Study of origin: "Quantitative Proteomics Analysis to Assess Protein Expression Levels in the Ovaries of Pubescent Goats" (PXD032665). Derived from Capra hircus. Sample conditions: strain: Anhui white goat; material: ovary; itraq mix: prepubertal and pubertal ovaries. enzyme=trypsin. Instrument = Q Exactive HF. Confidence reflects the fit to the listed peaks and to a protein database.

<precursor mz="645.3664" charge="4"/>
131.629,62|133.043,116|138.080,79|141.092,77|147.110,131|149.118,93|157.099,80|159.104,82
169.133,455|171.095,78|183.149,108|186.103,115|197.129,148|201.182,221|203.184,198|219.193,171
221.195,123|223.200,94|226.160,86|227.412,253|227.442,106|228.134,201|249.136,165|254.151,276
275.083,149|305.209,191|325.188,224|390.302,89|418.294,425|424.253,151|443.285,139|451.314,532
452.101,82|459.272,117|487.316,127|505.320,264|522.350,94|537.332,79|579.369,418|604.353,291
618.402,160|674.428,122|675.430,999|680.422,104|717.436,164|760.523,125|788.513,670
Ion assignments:
451.31 y1
226.16 y1^2
522.35 y2
579.37 y3
680.42 y4
418.29 b1
505.32 b2
618.40 b3
675.43 b4
788.51 b5
487.32 b2-18
390.30 a1
228.13 IN internal
424.25 PVGAV internal
537.33 PVGAVI internal
133.04 imm C(cam)
305.21 cleaved tag
Proposed peptide: (itraq8)-ISLGLPVGAVINC(cam)ADNTGAK(itraq8)
Assignment confidence: probable
Modified residues: an iTRAQ 8-plex tag on the N-terminus, carbamidomethylation on C13 and an iTRAQ 8-plex tag on K20
Formula: C98[13C]14H192N30[15N]2O34S
Calculated mass: 2577.4410 Da
Mass error: -1.7 ppm
Intensity explained: 51%
Bond coverage: 9 of 19
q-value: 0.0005